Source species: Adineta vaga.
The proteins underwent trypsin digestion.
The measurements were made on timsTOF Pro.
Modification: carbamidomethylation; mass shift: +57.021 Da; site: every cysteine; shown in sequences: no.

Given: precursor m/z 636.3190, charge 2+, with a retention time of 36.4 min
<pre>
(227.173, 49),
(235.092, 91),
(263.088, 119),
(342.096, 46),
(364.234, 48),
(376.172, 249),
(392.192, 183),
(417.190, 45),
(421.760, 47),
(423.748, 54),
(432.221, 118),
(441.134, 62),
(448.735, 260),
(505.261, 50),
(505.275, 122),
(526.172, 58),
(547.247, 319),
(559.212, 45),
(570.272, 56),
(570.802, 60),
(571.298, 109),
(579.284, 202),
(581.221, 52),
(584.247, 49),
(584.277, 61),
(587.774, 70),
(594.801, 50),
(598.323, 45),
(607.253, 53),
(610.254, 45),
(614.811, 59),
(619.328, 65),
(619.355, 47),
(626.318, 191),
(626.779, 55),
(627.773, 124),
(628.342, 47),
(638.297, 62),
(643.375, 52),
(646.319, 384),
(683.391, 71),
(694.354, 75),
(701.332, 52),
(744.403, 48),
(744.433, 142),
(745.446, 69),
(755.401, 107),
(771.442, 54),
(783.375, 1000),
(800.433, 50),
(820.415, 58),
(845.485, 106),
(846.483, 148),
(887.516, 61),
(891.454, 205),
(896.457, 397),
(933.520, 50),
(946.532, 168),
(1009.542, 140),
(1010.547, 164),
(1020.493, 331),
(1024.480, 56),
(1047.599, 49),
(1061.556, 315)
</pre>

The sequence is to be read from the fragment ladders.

Precursor m/z 636.3190, charge 2+, neutral mass 1270.623 Da.

The y-ion series, read from the C-terminus, with a start of 19.018 (water plus a proton):
y? 432.221: +413.203 = a stretch that the mass alone does not identify
y? 547.247: +115.026 = D
y? 646.319: +99.072 = V
y? 783.375: +137.056 = H
y? 896.457: +113.082 = L/I
y? 1009.542: +113.085 = L/I
From the final y ion to the full peptide (MH+): 262.09 = maybe D + F, or M + M; order not shown

The b series is read from the N-terminus and starts from a proton (1.007):
b2 263.088: +262.081 = maybe D + F, or D + M(+15.99), or M + M; order not shown
b3 376.172: +113.084 = L/I
b5 626.318: +250.146 = maybe H + L/I; order not shown

These singly charged ions give only part of the sequence: <262.081>LLHVD<413.203>. Leu and Ile weigh the same, so both are written L.

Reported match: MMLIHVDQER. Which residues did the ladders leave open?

262.081 Da is MM, whose residues add up to 262.081.
413.203 Da is QER, whose residues add up to 413.202.
Whole peptide: calculated 1270.616 Da, measured 1270.623.

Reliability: very high
Peak annotations: 227.173 [internal LI]; 235.092 [a2+]; 263.088 [b2+]; 364.234 [internal LIH]; 376.172 [b3+]; 392.192 [y6++]; 432.221 [y3+]; 448.735 [y7++]; 505.275 [y8++]; 547.247 [y4+]; 570.802 [y9++]; 598.323 [a5+]; 626.318 [b5+]; 646.319 [y5+]; 783.375 [y6+]; 896.457 [y7+]; 1009.542 [y8+]; 1010.547 [y8+ isotope]